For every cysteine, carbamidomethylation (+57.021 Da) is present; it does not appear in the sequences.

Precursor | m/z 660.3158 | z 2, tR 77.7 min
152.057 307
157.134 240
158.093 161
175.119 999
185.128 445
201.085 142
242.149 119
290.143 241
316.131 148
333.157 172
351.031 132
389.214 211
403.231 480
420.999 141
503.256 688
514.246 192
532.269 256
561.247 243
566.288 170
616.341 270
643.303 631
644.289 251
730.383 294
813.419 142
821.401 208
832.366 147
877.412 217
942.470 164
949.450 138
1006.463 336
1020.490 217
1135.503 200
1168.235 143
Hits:
#1 LAEEM(+15.99)NINVDR | confident
Calculated mass: 1318.6187 Da; Mass error: -1.3 ppm; Matched intensity: 52%; Backbone bonds with an ion: 9 of 10; Protein: DUF507 family protein (aq_1752, O67633); Protein positions: 85-95; Precursor neutral mass: 1318.617 Da
Fragment assignments:
- a2, 157.134
- y1-NH3, 158.093
- y1, 175.119
- b2, 185.128
- int AE, 201.085
- y2, 290.143
- y3, 389.214
- y4, 503.256
- y5, 616.341
- y6, 730.383
- y7-CH4SO, 813.419
- y7, 877.412
- y8, 1006.463
- y9, 1135.503

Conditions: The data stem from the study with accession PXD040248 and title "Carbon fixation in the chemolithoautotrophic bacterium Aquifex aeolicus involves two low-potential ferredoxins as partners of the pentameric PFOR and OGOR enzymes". The origin of the sample is Aquifex aeolicus. Conditions of this sample: strain: VF5; material: cells; medium: SME mineral medium with thiosulfate under H2/CO2; time: late exponential phase; extract: total protein extract (5% SDS), S-Trap digestion. The protease used was trypsin. The peptide ions were fragmented by HCD; the mass spectrometer was Q Exactive.